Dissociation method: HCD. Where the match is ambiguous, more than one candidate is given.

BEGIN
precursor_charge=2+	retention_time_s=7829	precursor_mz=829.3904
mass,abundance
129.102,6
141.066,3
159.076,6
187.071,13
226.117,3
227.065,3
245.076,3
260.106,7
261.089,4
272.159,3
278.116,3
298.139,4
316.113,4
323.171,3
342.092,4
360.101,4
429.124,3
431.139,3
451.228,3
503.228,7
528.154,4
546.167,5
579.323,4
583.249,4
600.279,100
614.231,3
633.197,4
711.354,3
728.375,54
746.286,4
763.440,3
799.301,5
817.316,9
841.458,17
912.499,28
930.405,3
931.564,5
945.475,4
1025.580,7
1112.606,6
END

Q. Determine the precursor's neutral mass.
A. Taking the proton mass 1.00728 off the m/z and then multiplying by 2 gives 1656.766 Da.

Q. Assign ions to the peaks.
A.
278.116 → y2 +QM
503.228 → y4 +PQ
600.279 → y5 +P
728.375 → y6 +K
841.458 → y7 +I
912.499 → y8 +A
1025.580 → y9 +L
1112.606 → y10 +S
187.071 → b2 +GE
316.113 → b3 +E
431.139 → b4 +D
546.167 → b5 +D
633.197 → b6 +S
746.286 → b7 +L
817.316 → b8 +A
930.405 → b9 +I
260.106 → y2-H2O
261.089 → y2-NH3
583.249 → y5-NH3
711.354 → y6-NH3
528.154 → b5-H2O
799.301 → b8-H2O
159.076 → a2
226.117 → PQ internal
227.065 → ED-H2O internal
245.076 → ED internal
272.159 → SLA internal
323.171 → PPQ internal
342.092 → EDD-H2O internal
360.101 → EDD internal
451.228 → PPQQ internal

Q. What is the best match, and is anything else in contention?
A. GEEDDSLAIKPPQQM - 0.99

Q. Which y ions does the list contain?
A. y2, y4, y5, y6, y7, y8, y9 and y10.

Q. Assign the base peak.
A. At m/z 600.279 the ion is y5, which denotes the last 5 residues (PPQQM), charge 1+.